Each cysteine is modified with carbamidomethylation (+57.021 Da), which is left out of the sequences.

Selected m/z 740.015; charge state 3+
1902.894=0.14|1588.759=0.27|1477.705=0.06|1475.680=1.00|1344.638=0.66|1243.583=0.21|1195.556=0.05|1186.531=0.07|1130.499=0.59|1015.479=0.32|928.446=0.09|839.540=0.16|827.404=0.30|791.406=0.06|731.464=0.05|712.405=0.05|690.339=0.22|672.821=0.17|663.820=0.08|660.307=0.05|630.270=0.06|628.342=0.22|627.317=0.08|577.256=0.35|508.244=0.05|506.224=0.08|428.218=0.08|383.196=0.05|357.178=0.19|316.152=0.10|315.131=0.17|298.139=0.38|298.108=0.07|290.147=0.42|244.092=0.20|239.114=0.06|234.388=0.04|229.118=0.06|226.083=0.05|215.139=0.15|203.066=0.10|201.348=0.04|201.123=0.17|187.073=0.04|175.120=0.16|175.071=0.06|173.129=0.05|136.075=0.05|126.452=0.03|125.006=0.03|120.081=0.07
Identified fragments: 1475.680 -> y13 | 1344.638 -> y12 | 1130.499 -> y10 | 290.147 -> y2 | 298.139 -> b3-H2O | 577.256 -> y5 | 1015.479 -> y9 | 827.404 -> y7 | 1588.759 -> y14 | 690.339 -> y6 | 1243.583 -> y11 | 244.092 -> int NE | 357.178 -> int NEI | 672.821 -> y12 2+ | 315.131 -> int ANE | 201.123 -> int SI | 175.120 -> y1 | 215.139 -> int TL | 1902.894 -> y17 | 203.066 -> b2 | 316.152 -> b3 | 928.446 -> y8 | 663.820 -> y12-H2O 2+ | 506.224 -> y4 | 1186.531 -> b11-NH3 | 239.114 -> int TH | 175.071 -> a2 | 229.118 -> int LD | 630.270 -> b6 | 508.244 -> y9 2+ | 226.083 -> int NE-H2O | 173.129 -> int SI-CO
Best match: DSIANEIMTLDSTHIATDDR, very strong, 99%
Mods: none; Monoisotopic mass: 2217.0219 Da; Matched intensity: 84%; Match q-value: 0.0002; Protein match: Codanin-1 (LOC113502263, A0A7E5WFS9); Position in protein: 646-665; Taxon: Trichoplusia ni; Precursor neutral mass: 2217.023 Da

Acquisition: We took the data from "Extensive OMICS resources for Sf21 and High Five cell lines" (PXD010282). Species listed for the study: Spodoptera frugiperda and Trichoplusia ni. Sample conditions: strain: High Five; material: cells; extract: tryptic peptides, high pH reversed-phase prefractionated; method: MaxQuant Andromeda peak list, HCD FTMS. Proteolysis: trypsin. The peak lists were processed by MaxQuant, which moves fragments of known charge to their 1+ m/z.